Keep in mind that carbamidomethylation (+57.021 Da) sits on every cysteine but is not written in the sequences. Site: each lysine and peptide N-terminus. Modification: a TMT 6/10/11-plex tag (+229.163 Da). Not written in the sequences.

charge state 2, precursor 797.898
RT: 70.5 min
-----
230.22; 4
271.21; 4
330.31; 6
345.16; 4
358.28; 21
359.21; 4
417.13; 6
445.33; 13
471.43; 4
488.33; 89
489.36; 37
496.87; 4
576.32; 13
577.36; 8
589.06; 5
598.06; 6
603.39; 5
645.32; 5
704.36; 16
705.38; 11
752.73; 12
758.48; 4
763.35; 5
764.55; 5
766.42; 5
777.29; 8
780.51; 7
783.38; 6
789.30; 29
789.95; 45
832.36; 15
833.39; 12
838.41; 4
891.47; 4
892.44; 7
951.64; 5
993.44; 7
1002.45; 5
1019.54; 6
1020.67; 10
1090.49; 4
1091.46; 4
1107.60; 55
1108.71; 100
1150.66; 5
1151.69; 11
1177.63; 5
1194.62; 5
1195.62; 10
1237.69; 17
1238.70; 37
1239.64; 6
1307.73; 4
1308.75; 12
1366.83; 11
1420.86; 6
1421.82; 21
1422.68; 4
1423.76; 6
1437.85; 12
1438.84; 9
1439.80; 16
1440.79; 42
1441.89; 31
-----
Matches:
1. QSMQQCDSLLR (0.99)
Calculated mass: 1593.7806 Da
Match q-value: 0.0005
Precursor neutral mass: 1593.781 Da
Residues the ladder does not order: L10-R11
Peaks accounted for:
- 488.33: y4
- 1107.60: b7
- 489.36: y4 iso1
- 358.28: b1
- 1237.69: y10
- 704.36: b4
- 832.36: b5
- 445.33: b2
- 576.32: b3
- 330.31: a1
- 1019.54: y8
- 763.35: y6
- 1150.66: y9
- 1194.62: b8
- 1002.45: y8-NH3
- 1177.63: b8-NH3
- 603.39: y5
- 891.47: y7
- 1307.73: b9
- 359.21: b1 iso1
- 1090.49: b7-NH3
- 271.21: y2-NH3

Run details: The origin of the sample is Paratrimastix pyriformis. Enzyme: trypsin. These are CID spectra acquired on Orbitrap Fusion. Fragment masses are of low resolution, good to about 0.5 m/z.